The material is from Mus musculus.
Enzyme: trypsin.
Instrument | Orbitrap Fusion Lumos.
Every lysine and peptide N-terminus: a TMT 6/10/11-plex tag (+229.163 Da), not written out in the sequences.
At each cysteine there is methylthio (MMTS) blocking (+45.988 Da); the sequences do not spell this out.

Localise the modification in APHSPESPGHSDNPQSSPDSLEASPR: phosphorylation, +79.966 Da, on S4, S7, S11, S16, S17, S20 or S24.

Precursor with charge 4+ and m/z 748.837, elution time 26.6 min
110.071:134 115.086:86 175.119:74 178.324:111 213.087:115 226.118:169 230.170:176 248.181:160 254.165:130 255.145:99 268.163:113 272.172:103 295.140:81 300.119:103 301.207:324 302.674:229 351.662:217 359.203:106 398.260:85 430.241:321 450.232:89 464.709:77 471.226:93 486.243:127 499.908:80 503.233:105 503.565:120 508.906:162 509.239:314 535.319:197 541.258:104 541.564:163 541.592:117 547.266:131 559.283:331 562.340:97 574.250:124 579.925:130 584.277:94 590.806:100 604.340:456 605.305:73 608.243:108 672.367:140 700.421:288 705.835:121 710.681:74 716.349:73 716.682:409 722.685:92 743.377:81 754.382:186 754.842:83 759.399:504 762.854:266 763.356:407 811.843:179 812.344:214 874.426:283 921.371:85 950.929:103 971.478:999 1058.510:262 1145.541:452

S4, not S7, is consistent with b4++ at 351.662 and b6++ at 464.709. Ion evidence (b4++ at 351.662 and b6++ at 464.709) fits S4, not S11. The signal assigned to b4++ at 351.662, b13++ at 811.843 and y11 at 1145.541 is compatible with S4 and not with S16. The modification sits at S4, so the peptide is APHS(ph)PESPGHSDNPQSSPDSLEASPR.

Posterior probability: 99%
What each peak is: 971.478 -> y9; 759.399 -> y7; 604.340 -> b4-H3PO4; 1145.541 -> y11; 763.356 -> b13-H3PO4++ isotope; 559.283 -> y5; 301.207 -> b1; 430.241 -> y4; 874.426 -> y8; 762.854 -> b13-H3PO4++; 1058.510 -> y10; 302.674 -> b4-H3PO4++; 351.662 -> b4++; 812.344 -> b13++ isotope; 535.319 -> b3; 811.843 -> b13++; 230.170 -> whole tag; 226.118 -> int(PQ); 541.564 -> b13+++; 672.367 -> y6; 110.071 -> immonium H; 486.243 -> y9++; 705.835 -> b12-H3PO4++; 213.087 -> int(PD); 268.163 -> b3++; 608.243 -> int(PGHSDN); 359.203 -> y3; 272.172 -> y2; 300.119 -> int(SPD); 255.145 -> y2-NH3; 398.260 -> b2; 464.709 -> b6++; 175.119 -> y1